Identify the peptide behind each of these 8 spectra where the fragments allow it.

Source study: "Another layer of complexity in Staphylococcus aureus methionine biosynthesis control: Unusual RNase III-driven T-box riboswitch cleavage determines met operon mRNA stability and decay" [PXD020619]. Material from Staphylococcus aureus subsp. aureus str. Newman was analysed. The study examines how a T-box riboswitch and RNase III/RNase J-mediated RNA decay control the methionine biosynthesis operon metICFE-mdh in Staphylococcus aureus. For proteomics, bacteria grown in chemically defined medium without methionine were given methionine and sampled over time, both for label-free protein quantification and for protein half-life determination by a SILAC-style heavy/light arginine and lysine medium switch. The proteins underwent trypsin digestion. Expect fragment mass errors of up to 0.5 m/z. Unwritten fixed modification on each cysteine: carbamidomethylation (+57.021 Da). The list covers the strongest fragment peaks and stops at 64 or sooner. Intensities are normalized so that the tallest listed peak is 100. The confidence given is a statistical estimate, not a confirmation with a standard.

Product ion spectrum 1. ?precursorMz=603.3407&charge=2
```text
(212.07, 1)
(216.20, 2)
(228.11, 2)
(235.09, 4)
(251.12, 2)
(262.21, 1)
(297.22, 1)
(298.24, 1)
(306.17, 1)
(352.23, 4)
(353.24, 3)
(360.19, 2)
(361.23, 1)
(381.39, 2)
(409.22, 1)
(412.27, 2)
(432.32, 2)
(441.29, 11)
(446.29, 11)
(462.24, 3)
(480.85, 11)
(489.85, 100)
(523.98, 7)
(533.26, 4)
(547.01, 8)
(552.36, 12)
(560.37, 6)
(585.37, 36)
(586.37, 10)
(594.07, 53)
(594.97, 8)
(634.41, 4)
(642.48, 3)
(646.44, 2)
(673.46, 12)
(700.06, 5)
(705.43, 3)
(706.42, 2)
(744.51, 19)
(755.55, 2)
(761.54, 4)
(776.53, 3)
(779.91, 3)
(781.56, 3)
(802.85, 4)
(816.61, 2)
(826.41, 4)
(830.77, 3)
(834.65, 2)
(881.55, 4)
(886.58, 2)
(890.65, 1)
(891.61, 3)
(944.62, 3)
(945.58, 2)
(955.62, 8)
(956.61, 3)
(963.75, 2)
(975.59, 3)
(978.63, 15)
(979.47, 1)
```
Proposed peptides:
* INPHALQAVSR: 0.99
Mods: none | Share of listed intensity explained: 59% | Bond coverage: 8 of 10 | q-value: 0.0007 | Precursor neutral mass: 1204.667 Da | Order taken from the database: A8-V9, S10-R11
Fragment matches: 489.85 -> y9^2, 594.07 -> prec-18^2, 744.51 -> y7, 978.63 -> y9, 673.46 -> y6, 441.29 -> y8^2, 480.85 -> y9-18^2, 547.01 -> y10^2, 560.37 -> y5, 533.26 -> b5, 881.55 -> y8, 462.24 -> b4, 944.62 -> b9, 432.32 -> y4, 646.44 -> b6, 945.58 -> b9 M+1, 979.47 -> y9 M+1, 262.21 -> y2

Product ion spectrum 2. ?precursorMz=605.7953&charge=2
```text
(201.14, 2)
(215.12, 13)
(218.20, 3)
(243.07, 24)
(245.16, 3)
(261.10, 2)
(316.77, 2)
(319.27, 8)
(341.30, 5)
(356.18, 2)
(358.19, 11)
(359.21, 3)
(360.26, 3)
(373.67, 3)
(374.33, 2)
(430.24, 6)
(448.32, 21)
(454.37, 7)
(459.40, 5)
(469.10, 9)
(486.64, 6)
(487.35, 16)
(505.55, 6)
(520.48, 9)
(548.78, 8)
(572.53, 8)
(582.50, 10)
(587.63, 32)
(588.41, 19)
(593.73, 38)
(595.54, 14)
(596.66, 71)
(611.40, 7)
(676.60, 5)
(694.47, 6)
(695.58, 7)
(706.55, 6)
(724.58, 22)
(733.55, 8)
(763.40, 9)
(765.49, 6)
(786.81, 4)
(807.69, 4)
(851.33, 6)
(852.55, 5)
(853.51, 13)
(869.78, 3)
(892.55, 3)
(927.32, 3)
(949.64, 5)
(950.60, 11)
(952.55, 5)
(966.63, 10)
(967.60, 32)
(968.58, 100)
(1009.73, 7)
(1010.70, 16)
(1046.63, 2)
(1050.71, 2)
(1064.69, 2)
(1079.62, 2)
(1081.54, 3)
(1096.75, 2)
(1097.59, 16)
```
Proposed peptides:
* IEDELYETAK: 0.99
Mods: none | Share of listed intensity explained: 52% | Bond coverage: 9 of 9 | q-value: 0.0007 | Precursor neutral mass: 1209.576 Da | Order taken from the database: none
Fragment matches: 968.58 -> y8, 596.66 -> prec-18^2, 243.07 -> b2, 724.58 -> y6, 448.32 -> y4, 1097.59 -> y9, 487.35 -> b4, 853.51 -> y7, 215.12 -> a2, 358.19 -> b3, 950.60 -> y8-18, 763.40 -> b6, 319.27 -> y3, 611.40 -> y5, 430.24 -> y4-18, 892.55 -> b7, 359.21 -> b3 M+1, 218.20 -> y2, 1046.63 -> b9-18, 1064.69 -> b9, 1079.62 -> y9-18, 201.14 -> y2-17

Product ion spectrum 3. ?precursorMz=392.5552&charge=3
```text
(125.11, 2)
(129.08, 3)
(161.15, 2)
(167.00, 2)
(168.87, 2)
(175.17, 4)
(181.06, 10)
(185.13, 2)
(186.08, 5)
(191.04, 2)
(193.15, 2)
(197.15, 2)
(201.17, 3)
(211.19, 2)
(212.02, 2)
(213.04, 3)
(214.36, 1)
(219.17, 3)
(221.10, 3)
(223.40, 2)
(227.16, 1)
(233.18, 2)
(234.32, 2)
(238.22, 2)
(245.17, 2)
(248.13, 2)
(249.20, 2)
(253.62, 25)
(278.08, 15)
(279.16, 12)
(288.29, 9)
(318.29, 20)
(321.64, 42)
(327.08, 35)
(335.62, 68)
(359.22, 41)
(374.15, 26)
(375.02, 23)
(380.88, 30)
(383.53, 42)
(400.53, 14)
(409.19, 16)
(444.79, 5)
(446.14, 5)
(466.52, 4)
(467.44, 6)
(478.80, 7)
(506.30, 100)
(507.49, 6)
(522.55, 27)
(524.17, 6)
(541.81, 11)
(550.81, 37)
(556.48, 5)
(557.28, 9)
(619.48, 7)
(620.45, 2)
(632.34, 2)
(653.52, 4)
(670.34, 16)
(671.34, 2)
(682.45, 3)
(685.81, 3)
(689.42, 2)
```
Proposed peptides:
* GKQNELFAIR: 0.99
Mods: none | Share of listed intensity explained: 42% | Bond coverage: 6 of 9 | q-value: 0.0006 | Precursor neutral mass: 1174.644 Da | Order taken from the database: G1-K2, Q3-E5
Fragment matches: 506.30 -> y4, 335.62 -> b6^2, 359.22 -> y3, 253.62 -> y4^2, 409.19 -> b7^2, 670.34 -> b6, 288.29 -> y2, 557.28 -> b5, 619.48 -> y5, 507.49 -> y4 M+1, 444.79 -> b8^2, 186.08 -> b2, 175.17 -> y1, 671.34 -> b6 M+1, 620.45 -> y5 M+1

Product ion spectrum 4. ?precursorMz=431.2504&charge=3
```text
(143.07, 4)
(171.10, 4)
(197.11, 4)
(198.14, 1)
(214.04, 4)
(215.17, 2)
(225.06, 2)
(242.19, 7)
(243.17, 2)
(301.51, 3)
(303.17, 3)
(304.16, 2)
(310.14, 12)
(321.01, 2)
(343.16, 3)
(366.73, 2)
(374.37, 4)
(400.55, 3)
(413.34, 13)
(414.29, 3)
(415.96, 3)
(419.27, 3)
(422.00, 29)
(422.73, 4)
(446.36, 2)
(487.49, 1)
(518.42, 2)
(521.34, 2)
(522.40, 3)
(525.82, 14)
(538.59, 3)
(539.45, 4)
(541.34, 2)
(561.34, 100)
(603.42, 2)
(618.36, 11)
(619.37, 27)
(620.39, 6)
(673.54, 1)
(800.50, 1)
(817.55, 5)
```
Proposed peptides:
* GLAGAYSANVLKK: 0.90
Mods: none | Share of listed intensity explained: 43% | Bond coverage: 2 of 12 | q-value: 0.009 | Precursor neutral mass: 1290.729 Da | Order taken from the database: G1-L2, G4-K13
Fragment matches: 561.34 -> y11^2, 525.82 -> y10^2, 242.19 -> b3, 171.10 -> b2, 143.07 -> a2

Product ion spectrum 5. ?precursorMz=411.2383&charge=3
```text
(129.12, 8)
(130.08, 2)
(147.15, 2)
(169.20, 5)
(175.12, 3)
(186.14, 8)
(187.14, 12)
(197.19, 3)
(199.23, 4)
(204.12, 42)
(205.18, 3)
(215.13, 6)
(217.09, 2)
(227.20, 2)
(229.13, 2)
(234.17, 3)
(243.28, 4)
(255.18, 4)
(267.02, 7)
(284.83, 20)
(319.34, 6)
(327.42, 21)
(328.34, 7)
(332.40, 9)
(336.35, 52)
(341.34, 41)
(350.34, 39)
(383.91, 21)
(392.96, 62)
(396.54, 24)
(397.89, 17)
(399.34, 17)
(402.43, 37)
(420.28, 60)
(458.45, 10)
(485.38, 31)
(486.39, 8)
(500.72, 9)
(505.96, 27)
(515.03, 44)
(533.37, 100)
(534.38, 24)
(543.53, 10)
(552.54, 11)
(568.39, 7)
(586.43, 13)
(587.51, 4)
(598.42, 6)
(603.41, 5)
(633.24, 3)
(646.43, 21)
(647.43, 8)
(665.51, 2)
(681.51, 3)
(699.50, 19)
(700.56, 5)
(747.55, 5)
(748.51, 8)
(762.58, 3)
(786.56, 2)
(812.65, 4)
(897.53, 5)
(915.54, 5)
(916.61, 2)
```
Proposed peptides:
* RKAETLISEGK: 0.99
Mods: none | Share of listed intensity explained: 60% | Bond coverage: 6 of 10 | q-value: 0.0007 | Precursor neutral mass: 1230.693 Da | Order taken from the database: R1-E4, S8-E9
Fragment matches: 533.37 -> y5, 420.28 -> y4, 515.03 -> b9^2, 204.12 -> y2, 341.34 -> b6-18^2, 350.34 -> b6^2, 485.38 -> b4, 505.96 -> b9-18^2, 534.38 -> y5 M+1, 646.43 -> y6, 284.83 -> b5-18^2, 699.50 -> b6, 397.89 -> b7-18^2, 586.43 -> b5, 187.14 -> y2-17, 543.53 -> b10^2, 486.39 -> b4 M+1, 647.43 -> y6 M+1, 186.14 -> y2-18, 568.39 -> b5-18, 747.55 -> y7, 700.56 -> b6 M+1, 812.65 -> b7, 587.51 -> b5 M+1, 243.28 -> b4^2, 681.51 -> b6-18, 147.15 -> y1

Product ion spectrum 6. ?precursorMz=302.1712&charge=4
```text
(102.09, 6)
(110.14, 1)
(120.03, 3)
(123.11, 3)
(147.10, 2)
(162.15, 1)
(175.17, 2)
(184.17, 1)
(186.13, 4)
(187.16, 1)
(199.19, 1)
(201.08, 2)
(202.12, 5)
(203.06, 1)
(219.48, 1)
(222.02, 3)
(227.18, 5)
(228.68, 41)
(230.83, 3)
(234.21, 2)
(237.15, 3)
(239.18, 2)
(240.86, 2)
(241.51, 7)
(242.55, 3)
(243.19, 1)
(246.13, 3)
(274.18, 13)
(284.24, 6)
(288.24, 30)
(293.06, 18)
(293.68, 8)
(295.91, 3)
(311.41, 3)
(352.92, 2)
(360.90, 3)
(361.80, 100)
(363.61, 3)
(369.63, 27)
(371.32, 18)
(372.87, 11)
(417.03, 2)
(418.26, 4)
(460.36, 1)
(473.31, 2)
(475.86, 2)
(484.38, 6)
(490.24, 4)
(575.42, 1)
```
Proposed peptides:
* VRDLFDNAKK: 0.99
Mods: none | Share of listed intensity explained: 50% | Bond coverage: 5 of 9 | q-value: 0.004 | Precursor neutral mass: 1204.656 Da | Order taken from the database: D6-K10
Fragment matches: 361.80 -> y6^2, 288.24 -> y5^2, 369.63 -> y9^3, 371.32 -> b3, 484.38 -> b4, 418.26 -> y7^2, 120.03 -> imm(F), 475.86 -> y8^2

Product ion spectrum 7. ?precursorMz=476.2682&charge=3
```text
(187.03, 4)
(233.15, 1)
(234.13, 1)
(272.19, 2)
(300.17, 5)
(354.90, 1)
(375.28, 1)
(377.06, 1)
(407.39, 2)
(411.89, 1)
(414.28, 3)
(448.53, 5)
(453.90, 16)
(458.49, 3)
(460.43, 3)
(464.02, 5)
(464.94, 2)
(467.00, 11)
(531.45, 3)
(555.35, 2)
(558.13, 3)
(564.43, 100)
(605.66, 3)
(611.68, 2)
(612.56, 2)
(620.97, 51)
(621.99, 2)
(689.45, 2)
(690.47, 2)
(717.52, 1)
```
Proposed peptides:
* GEIPREDVATVLK: 0.45
* GEIPREDVATVIK: 0.45
Leucine and isoleucine cannot be told apart here.
Precursor neutral mass: 1425.783 Da
Fragment matches (top candidate): 564.43 -> y10^2, 620.97 -> y11^2, 300.17 -> b3, 187.03 -> b2, 460.43 -> y4, 531.45 -> y5, 555.35 -> y10-18^2

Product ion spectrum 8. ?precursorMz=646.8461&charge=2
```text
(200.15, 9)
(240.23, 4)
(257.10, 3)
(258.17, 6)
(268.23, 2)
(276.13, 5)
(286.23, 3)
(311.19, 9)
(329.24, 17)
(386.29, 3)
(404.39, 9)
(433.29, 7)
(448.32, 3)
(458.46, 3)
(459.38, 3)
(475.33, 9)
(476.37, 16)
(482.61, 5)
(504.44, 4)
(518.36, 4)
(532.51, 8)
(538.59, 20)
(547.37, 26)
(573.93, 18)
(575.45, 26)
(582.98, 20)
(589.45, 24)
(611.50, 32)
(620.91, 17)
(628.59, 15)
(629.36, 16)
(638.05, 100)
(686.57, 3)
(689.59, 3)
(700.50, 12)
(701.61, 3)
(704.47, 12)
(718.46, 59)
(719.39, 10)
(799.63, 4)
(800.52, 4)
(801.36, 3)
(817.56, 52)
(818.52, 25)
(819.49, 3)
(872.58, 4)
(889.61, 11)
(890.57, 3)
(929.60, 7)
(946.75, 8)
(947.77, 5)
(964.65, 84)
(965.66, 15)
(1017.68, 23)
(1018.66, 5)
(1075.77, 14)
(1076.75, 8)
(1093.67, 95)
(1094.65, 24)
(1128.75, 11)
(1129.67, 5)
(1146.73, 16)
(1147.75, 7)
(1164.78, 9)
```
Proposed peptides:
* AKEFVENAKEK: 0.99
Mods: none | Share of listed intensity explained: 82% | Bond coverage: 10 of 10 | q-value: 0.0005 | Precursor neutral mass: 1291.678 Da | Order taken from the database: none
Fragment matches: 638.05 -> prec-18^2, 1093.67 -> y9, 964.65 -> y8, 718.46 -> y6, 817.56 -> y7, 611.50 -> y10^2, 575.45 -> b5, 547.37 -> y9^2 or a5, 818.52 -> b7, 1094.65 -> y9 M+1, 589.45 -> y5, 1017.68 -> b9, 573.93 -> b10^2, 329.24 -> b3, 1146.73 -> b10, 476.37 -> b4, 965.66 -> y8 M+1, 700.50 -> y6-18, 704.47 -> b6, 889.61 -> b8, 1128.75 -> b10-18, 719.39 -> y6 M+1, 475.33 -> y4, 404.39 -> y3, 200.15 -> b2, 311.19 -> b3-18, 946.75 -> y8-18, 1147.75 -> b10 M+1, 258.17 -> y2-18, 947.77 -> y8-18 M+1, 1018.66 -> b9 M+1, 276.13 -> y2, 872.58 -> b8-17, 799.63 -> y7-18, 286.23 -> y5-18^2, 686.57 -> b6-18, 819.49 -> b7 M+1, 701.61 -> y6-18 M+1, 890.57 -> b8 M+1, 459.38 -> b4-17, 448.32 -> a4, 386.29 -> y3-18